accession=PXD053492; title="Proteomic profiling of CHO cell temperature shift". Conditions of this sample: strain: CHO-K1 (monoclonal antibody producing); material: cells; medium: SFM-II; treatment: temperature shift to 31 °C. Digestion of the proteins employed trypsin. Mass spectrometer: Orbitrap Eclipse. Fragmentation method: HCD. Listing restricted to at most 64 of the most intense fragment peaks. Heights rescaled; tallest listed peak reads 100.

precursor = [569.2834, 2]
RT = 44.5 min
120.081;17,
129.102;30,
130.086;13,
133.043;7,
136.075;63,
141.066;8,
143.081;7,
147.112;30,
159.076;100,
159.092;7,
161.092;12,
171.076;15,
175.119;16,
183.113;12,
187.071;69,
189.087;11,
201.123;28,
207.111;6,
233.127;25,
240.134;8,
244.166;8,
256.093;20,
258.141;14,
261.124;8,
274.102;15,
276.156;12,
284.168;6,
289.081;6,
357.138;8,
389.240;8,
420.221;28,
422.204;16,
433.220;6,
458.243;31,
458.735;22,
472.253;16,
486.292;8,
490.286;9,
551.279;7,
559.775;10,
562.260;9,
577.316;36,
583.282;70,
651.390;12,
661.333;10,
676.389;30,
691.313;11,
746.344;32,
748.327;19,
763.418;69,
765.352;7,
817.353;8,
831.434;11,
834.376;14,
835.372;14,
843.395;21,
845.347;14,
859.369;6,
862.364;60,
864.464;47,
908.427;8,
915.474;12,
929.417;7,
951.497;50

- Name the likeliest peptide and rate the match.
  1. DASTSVSTLEK (confidence 99%)

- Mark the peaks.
  129.10 y_1-18; 130.09 y_1-17; 147.11 y_1; 159.08 a_2; 161.09 internal ST-28; 171.08 internal ST-18; 187.07 b_2; 189.09 internal ST; 256.09 b_3-18; 258.14 y_2-18; 274.10 b_3; 276.16 y_2; 357.14 b_4-18; 389.24 y_3; 490.29 y_4; 577.32 y_5; 676.39 y_6; 763.42 y_7; 864.46 y_8; 951.50 y_9
Another precursor seems to contribute: RFEEEGNPYYSSAR, 3+, precursor 568.92. Ions: 175.12 y_1; 420.22 y_4; 433.22 b_3; 562.26 b_4; 583.28 y_5; 746.34 y_6; 748.33 b_6; 843.40 y_7; 862.36 b_7